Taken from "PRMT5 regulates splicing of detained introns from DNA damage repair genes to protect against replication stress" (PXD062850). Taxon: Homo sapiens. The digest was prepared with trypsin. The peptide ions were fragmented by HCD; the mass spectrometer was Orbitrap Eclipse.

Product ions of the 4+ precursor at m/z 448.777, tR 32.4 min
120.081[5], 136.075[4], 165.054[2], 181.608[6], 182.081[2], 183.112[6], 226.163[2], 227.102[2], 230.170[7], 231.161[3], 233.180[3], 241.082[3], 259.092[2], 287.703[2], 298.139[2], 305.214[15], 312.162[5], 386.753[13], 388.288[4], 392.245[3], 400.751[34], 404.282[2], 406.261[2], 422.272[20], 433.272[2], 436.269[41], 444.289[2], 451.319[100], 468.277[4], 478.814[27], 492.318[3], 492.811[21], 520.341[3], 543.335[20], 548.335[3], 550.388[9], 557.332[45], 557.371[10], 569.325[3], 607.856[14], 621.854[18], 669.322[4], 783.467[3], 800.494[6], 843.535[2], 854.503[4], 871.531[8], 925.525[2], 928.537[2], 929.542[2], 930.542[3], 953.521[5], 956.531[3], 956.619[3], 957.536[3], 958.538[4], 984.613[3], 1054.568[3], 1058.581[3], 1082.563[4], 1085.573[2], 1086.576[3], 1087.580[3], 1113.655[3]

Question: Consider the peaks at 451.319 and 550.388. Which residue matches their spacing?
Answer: A difference of 99.069 is observed; it matches valine (V), residue mass 99.068.

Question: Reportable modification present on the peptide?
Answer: Yes, modified as follows: a TMTpro tag on the N-terminus and a TMTpro tag on K10.

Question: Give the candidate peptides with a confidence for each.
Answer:
1. [TMTpro]-RLPEAIEEVK[TMTpro] - 99%

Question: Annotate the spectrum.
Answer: 451.319 y1, 226.163 y1++, 550.388 y2, 231.161 b1++, 287.703 b2++, 800.494 b4, 400.751 b4++, 871.531 b5, 436.269 b5++, 984.613 b6, 492.811 b6++, 1113.655 b7, 557.332 b7++, 621.854 b8++, 557.371 b2-NH3, 783.467 b4-NH3, 854.503 b5-NH3, 843.535 a5, 956.619 a6, 227.102 PE internal, 241.082 EE-H2O internal, 259.092 EE internal, 298.139 PEA internal, 305.214 whole tag

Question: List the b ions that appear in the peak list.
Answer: b1, b2, b4, b5, b6, b7 and b8.

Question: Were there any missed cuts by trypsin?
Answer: 1, on the C-terminal side of R1.

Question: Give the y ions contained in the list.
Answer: y1 and y2.

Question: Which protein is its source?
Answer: Glyoxylate reductase/hydroxypyruvate reductase (GRHPR, Q9UBQ7), residues 125 to 134.